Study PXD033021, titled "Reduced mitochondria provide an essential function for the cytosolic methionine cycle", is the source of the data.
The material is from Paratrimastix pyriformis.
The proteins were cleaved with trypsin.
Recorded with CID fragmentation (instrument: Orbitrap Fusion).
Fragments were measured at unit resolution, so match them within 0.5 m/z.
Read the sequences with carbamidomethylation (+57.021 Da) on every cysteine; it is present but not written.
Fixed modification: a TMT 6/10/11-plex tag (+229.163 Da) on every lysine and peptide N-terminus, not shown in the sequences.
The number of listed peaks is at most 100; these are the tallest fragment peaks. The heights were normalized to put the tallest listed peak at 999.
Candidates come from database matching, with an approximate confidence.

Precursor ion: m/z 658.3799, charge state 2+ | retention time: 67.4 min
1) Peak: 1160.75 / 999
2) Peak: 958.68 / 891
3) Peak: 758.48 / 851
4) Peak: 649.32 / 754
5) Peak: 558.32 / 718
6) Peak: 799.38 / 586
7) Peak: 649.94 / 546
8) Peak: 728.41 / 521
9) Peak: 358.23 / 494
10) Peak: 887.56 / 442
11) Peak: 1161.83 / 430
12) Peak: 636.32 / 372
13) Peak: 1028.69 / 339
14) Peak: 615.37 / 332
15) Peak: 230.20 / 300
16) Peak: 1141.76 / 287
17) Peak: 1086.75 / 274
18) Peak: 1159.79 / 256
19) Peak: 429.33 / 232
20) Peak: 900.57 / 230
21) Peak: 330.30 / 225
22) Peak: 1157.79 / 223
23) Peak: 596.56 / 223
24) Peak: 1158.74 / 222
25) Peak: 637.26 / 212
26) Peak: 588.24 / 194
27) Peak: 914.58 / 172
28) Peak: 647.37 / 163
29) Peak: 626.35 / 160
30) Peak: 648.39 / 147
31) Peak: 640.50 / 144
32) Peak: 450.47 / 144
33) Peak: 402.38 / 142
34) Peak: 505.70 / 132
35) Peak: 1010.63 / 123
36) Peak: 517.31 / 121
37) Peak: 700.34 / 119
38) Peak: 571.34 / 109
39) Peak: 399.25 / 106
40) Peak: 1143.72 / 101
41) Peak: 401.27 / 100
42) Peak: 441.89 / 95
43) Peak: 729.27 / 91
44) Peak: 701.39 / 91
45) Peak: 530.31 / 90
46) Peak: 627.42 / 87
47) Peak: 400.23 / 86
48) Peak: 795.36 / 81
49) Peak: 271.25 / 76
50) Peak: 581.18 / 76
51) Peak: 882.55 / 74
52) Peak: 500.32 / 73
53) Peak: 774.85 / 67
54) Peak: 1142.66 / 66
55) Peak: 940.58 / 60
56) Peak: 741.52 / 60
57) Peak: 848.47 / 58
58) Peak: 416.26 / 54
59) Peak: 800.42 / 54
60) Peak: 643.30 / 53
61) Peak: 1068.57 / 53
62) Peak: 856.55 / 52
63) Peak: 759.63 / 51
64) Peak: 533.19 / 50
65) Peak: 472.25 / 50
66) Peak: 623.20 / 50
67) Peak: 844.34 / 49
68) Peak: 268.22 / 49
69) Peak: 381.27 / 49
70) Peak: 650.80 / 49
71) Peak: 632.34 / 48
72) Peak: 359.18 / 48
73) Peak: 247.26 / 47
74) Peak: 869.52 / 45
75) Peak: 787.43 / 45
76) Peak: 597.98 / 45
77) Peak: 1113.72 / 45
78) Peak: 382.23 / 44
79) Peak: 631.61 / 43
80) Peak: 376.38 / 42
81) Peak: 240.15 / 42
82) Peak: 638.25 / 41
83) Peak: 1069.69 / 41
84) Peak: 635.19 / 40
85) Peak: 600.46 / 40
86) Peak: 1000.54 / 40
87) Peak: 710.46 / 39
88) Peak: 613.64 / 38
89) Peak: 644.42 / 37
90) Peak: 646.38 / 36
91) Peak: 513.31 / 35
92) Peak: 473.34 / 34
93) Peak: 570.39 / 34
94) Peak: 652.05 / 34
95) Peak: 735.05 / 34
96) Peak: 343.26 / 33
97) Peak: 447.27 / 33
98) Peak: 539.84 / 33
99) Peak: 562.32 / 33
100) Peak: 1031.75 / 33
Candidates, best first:
* QAEGLATQLR | 99%
Modifications: only the fixed ones; Calculated mass: 1314.7459 Da; Precursor mass error: -0.5 ppm; Bond coverage: 9 of 9; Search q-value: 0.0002; Measured neutral mass: 1314.745 Da
Peak annotations: y2-NH3 at 271.25, a1 at 330.30, b1 at 358.23, b1 isotope at 359.18, y3-NH3 at 399.25, a2 at 401.27, y3 at 416.26, b2 at 429.33, y4-NH3 at 500.32, y4 at 517.31, a3 at 530.31, b3 at 558.32, y5-H2O at 570.39, y5-NH3 at 571.34, y5 at 588.24, b4 at 615.37, precursor-H2O++ at 649.32, b5-H2O at 710.46, b5 at 728.41, b5 isotope at 729.27, y7-NH3 at 741.52, y7 at 758.48, y7 isotope at 759.63, b6 at 799.38, b6 isotope at 800.42, y8-H2O at 869.52, b7-H2O at 882.55, y8 at 887.56, b7 at 900.57, y9-H2O at 940.58, y9 at 958.68, b8-H2O at 1010.63, b8 at 1028.69, a9 at 1113.72, b9 at 1141.76, b9 isotope at 1142.66